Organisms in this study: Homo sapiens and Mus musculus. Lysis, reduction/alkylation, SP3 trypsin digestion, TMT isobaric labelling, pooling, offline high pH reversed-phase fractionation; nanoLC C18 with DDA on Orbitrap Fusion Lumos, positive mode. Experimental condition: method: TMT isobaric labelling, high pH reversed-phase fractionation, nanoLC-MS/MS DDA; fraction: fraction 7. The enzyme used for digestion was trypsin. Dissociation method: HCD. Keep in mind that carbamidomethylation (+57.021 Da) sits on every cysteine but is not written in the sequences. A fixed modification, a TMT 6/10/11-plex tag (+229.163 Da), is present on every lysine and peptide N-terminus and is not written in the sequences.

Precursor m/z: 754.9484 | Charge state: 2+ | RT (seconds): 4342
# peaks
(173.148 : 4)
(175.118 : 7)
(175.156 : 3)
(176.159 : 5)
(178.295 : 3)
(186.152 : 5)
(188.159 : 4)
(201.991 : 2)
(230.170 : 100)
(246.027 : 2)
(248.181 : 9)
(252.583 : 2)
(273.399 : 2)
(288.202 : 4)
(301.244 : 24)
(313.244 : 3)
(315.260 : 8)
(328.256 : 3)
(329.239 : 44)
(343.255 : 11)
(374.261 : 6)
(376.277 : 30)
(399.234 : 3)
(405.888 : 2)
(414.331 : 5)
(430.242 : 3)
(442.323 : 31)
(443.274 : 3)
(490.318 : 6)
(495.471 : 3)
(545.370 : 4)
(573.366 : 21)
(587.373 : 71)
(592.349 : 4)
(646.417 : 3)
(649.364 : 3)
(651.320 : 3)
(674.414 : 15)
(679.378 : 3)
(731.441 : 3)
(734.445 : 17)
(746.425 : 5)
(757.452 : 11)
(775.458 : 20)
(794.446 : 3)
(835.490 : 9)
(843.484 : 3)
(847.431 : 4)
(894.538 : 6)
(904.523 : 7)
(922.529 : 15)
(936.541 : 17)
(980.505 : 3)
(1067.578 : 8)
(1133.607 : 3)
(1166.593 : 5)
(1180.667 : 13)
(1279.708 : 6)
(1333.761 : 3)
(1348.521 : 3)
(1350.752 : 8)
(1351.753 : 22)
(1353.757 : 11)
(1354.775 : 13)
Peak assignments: {"230.170": "cleaved tag", "301.244": "a1", "329.239": "b1", "376.277": "y1", "414.331": "a2", "442.323": "b2", "490.318": "y2", "545.370": "a3", "573.366": "b3", "587.373": "y3", "646.417": "a4", "674.414": "b4", "734.445": "y4", "757.452": "b5-H2O", "775.458": "b5", "835.490": "y5", "894.538": "a6", "904.523": "b6-H2O", "922.529": "b6", "936.541": "y6", "1067.578": "y7", "1180.667": "y8"}
First choice: VLMTTFPNK 99%
PTMs: only the fixed ones
Molecular formula: C64[13C]8H119N13[15N]2O17S
Calculated monoisotopic mass: 1507.8838 Da
Mass error: -1.0 ppm
Intensity explained: 70%
Bonds covered: 8 of 8
From protein: NSFL1 cofactor p47 (Nsfl1c, Q9CZ44)
Residues: 338-346
Species: Mus musculus
Neutral mass: 1507.882 Da
Specificity: one end was not made by the enzyme
Residues whose order the peaks leave open: none